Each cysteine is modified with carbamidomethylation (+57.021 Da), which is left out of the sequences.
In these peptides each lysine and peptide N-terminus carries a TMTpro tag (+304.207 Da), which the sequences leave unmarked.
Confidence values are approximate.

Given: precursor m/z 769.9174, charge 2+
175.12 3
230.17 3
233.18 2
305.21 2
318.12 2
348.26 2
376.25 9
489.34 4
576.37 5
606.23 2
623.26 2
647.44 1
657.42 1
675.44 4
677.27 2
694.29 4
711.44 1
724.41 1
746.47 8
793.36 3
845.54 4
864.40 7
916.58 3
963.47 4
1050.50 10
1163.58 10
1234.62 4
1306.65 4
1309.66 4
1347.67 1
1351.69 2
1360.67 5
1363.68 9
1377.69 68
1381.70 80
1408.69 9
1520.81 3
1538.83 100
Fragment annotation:
- y1, 175.12
- y6, 623.26
- y7, 694.29
- y8, 793.36
- y9, 864.40
- y10, 963.47
- y11, 1050.50
- y12, 1163.58
- b1, 376.25
- b2, 489.34
- b3, 576.37
- b4, 675.44
- b5, 746.47
- b6, 845.54
- b7, 916.58
- y2-NH3, 318.12
- y6-NH3, 606.23
- y7-NH3, 677.27
- b4-H2O, 657.42
- a1, 348.26
- a4, 647.44
- parent, 1538.83
- tag ion, 305.21
Sequence: ALSVAVAGSGSCR
Confidence: confident
Mods: only the fixed ones
Precursor mass error: -0.3 ppm
Backbone bonds with an ion: 8 of 12
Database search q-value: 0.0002
From protein: Dystroglycan 1 (Dag1, F1M8K0)
Location: 700-712
Order not shown by the fragments: G8-C12

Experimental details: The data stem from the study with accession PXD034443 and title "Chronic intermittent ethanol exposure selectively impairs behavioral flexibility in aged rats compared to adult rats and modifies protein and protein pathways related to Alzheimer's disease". The biological material was derived from Rattus norvegicus. Conditions of this sample: material: hippocampus; time: aged (70 weeks old at start); tmt mix: ethanol gavage and water gavage rats; fraction: 10. Digestion of the proteins employed trypsin. Recorded on Q Exactive HF.